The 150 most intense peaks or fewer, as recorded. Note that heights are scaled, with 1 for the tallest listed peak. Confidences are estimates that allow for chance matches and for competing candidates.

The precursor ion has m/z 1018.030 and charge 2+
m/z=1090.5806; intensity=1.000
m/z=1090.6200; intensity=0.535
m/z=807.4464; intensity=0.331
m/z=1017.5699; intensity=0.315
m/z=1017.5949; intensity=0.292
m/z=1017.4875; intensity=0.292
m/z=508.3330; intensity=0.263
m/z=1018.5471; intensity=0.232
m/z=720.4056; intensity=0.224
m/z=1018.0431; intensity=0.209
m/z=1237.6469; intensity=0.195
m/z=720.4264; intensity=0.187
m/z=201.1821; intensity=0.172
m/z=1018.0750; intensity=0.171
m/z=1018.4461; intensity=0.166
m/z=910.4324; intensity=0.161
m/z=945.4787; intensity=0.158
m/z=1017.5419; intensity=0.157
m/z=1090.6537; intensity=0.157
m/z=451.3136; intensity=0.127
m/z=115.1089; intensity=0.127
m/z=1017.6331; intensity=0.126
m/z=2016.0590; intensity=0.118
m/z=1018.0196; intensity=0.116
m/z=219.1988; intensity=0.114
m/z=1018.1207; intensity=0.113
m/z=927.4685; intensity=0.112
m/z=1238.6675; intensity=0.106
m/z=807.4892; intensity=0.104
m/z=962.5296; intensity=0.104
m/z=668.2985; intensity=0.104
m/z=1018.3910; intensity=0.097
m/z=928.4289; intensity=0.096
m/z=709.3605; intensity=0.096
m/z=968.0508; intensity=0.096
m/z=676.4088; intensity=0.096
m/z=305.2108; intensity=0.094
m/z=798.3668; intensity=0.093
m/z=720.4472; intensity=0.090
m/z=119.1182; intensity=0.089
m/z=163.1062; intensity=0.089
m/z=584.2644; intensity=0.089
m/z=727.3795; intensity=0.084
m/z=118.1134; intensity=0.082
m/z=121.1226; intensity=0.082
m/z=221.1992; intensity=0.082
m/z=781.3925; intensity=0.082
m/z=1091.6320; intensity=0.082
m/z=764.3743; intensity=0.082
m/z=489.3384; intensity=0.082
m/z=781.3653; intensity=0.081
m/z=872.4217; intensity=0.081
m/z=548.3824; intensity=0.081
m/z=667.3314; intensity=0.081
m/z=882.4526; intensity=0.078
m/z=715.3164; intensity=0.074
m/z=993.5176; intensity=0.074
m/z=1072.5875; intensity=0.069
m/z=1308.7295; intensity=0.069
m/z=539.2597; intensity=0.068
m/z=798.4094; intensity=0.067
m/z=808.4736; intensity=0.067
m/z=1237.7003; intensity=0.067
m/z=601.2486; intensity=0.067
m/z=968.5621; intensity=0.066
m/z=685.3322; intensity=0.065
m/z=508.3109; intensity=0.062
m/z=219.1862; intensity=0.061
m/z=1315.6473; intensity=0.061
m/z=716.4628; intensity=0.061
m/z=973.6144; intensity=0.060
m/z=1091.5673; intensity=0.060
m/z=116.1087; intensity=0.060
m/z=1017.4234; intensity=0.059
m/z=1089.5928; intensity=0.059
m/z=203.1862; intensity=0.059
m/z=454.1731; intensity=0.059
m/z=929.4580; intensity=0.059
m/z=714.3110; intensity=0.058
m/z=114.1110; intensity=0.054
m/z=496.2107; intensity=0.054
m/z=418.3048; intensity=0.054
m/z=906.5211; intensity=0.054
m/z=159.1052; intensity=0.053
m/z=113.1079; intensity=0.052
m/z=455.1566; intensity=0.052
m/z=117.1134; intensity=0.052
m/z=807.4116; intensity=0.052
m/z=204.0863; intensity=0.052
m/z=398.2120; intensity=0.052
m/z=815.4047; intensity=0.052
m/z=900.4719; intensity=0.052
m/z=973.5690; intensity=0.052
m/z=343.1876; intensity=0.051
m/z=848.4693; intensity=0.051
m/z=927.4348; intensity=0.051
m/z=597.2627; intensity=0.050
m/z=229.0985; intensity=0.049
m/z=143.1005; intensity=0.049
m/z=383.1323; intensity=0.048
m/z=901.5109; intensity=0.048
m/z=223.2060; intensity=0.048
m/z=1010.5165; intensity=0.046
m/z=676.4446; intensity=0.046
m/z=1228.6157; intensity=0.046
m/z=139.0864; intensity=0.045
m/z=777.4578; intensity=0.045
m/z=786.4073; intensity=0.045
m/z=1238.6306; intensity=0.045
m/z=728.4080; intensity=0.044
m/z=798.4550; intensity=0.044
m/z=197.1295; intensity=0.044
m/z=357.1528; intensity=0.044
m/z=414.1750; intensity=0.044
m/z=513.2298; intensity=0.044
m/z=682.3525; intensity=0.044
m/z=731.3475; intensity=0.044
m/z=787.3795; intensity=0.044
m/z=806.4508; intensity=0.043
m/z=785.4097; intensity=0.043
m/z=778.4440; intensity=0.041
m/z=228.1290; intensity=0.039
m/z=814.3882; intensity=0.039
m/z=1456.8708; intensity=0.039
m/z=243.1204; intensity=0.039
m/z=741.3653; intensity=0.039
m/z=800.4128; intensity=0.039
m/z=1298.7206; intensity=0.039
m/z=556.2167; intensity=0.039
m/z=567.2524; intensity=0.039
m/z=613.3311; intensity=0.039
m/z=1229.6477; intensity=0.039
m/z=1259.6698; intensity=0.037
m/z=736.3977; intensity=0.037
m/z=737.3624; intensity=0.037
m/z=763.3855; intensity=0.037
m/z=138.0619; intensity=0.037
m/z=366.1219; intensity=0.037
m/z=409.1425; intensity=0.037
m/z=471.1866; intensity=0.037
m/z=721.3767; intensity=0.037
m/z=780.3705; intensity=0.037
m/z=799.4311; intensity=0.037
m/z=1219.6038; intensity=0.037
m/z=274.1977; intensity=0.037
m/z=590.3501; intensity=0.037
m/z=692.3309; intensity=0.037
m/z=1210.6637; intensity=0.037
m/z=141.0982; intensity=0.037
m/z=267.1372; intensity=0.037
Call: LTLGGGNNAFPSVSPDGK[iTRAQ8plex] (90%)
PTMs: an iTRAQ 8-plex tag on K18 | Monoisotopic mass: 2034.0689 Da | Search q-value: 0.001
Labelled peaks:
- 113.1079: reporter ion
- 114.1110: reporter ion
- 115.1089: reporter ion
- 116.1087: reporter ion
- 117.1134: reporter ion
- 118.1134: reporter ion
- 119.1182: reporter ion
- 121.1226: reporter ion
- 197.1295: b2-H2O
- 305.2108: tag ion
- 357.1528: int(GNNA)
- 451.3136: y1
- 508.3330: y2
- 613.3311: b7
- 709.3605: b8-H2O
- 720.4264: y4
- 727.3795: b8
- 781.3925: b9-NH3
- 798.4094: b9
- 807.4464: y5
- 906.5211: y6
- 927.4685: b10-H2O
- 945.4787: b10
- 1018.0431: prec²⁺
- 1072.5875: y8-H2O
- 1090.6200: y8
- 1091.6320: y8 M+1
- 1228.6157: b13
- 1308.7295: y10
- 1315.6473: b14

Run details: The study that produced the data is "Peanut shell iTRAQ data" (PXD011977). The sample is from Arachis hypogaea. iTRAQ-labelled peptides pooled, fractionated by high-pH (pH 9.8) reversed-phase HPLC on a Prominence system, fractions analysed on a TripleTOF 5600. Recorded for this sample: run type: fraction series; material: shell; extract: high-pH reversed-phase peptide fraction; itraq channels: mixed treatment conditions. The digesting enzyme was trypsin. The instrument used was TripleTOF 5600.